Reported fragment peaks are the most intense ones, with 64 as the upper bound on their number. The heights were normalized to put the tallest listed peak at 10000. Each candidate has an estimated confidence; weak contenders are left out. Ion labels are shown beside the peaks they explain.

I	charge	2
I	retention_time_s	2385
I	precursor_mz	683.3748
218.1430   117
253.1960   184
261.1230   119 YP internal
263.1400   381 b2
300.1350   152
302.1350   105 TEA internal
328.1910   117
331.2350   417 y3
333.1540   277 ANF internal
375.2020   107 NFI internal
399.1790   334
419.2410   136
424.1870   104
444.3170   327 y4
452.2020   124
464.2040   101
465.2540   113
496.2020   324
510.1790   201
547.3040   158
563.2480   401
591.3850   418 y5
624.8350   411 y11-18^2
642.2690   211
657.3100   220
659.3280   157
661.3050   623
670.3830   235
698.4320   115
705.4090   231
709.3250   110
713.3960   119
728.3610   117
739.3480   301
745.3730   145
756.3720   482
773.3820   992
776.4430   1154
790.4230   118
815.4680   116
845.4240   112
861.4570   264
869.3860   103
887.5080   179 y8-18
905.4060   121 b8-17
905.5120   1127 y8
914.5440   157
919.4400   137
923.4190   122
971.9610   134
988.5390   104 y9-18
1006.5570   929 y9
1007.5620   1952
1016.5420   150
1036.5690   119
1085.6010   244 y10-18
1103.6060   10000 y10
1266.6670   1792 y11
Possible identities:
- VYPTEANFILAK	very high
PTMs: none
Chemical formula: C65H100N14O18
Calculated monoisotopic mass: 1364.7340 Da
Backbone bonds with an ion: 7 of 11
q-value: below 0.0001
Taxon: Flavobacterium johnsoniae
Neutral mass: 1364.735 Da
Order taken from the database: E5-N7, L10-K12

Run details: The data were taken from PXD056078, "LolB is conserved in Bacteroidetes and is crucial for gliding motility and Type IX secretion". The sample is from Flavobacterium johnsoniae. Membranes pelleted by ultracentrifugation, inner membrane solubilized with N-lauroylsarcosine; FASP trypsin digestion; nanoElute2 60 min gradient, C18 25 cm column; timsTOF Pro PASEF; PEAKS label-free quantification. The enzyme used for digestion was trypsin. These spectra were measured on timsTOF Pro.